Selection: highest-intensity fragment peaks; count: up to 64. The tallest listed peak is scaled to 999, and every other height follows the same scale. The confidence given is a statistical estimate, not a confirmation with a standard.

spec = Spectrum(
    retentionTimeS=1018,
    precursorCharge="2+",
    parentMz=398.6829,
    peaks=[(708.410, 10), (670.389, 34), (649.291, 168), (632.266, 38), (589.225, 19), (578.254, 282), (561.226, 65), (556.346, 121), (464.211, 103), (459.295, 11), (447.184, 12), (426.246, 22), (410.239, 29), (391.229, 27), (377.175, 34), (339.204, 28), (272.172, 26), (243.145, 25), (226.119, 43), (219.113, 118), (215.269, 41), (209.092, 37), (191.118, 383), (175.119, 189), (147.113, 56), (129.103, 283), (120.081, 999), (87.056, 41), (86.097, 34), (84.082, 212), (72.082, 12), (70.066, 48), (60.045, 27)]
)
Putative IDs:
- FANSSDR [99%]
Mods: none | Formula: C32H49N11O13 | Calculated monoisotopic mass: 795.3511 Da | Precursor mass error: +0.1 ppm | Intensity explained: 69% | Order not fixed by the main ion series: S5-D6
Ions assigned: 175.12 is y1 | 377.18 is y3 | 464.21 is y4 | 578.25 is y5 | 649.29 is y6 | 219.11 is b2 | 447.18 is y4-NH3 | 561.23 is y5-NH3 | 632.27 is y6-NH3 | 191.12 is a2 | 60.05 is imm(S) | 87.06 is imm(N) | 120.08 is imm(F)

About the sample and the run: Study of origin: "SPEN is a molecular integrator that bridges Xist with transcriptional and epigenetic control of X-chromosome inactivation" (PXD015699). The sample under study is from Mus musculus. The sample: material: nuclear extract; extract: GFP-trap immunoprecipitate. Digest: trypsin. Fragment spectra were generated by HCD and measured on Q Exactive HF-X.